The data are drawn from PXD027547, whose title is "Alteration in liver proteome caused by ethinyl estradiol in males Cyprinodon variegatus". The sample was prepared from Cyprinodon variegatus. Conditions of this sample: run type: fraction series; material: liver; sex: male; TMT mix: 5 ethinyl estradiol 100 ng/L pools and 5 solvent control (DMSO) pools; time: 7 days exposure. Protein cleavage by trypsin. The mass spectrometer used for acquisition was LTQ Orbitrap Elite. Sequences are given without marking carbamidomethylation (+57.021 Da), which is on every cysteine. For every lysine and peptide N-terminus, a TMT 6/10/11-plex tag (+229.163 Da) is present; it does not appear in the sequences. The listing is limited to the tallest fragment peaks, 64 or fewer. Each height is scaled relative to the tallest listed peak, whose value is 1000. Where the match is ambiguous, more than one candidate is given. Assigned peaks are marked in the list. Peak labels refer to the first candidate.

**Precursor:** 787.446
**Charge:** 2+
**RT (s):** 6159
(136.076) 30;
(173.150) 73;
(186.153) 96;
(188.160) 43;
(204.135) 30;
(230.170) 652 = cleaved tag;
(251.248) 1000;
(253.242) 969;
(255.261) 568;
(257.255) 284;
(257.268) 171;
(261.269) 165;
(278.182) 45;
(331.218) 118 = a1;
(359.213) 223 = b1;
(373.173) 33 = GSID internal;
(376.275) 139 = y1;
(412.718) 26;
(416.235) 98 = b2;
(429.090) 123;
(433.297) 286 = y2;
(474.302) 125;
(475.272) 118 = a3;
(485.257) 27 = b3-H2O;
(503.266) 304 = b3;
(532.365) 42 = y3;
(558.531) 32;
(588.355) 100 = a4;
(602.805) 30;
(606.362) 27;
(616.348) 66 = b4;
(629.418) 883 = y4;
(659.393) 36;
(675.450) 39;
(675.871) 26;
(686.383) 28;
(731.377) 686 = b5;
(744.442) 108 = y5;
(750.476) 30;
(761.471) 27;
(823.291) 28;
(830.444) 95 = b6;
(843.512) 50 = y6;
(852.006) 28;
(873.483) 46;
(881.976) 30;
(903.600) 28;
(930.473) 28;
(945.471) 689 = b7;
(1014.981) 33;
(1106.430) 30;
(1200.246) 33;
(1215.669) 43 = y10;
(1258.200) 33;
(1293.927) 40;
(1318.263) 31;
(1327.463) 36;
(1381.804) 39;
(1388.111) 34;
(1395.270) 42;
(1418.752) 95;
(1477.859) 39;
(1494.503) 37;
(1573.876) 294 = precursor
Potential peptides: {"EGSIDVDPVGK": "firm, 99%"}
Chemical formula: C63[13C]8H118N14[15N]2O23
Calculated monoisotopic mass: 1572.8765 Da
Intensity explained: 52%
Bond coverage: 10 of 10
Measured neutral mass: 1572.877 Da
Order not shown by the fragments: none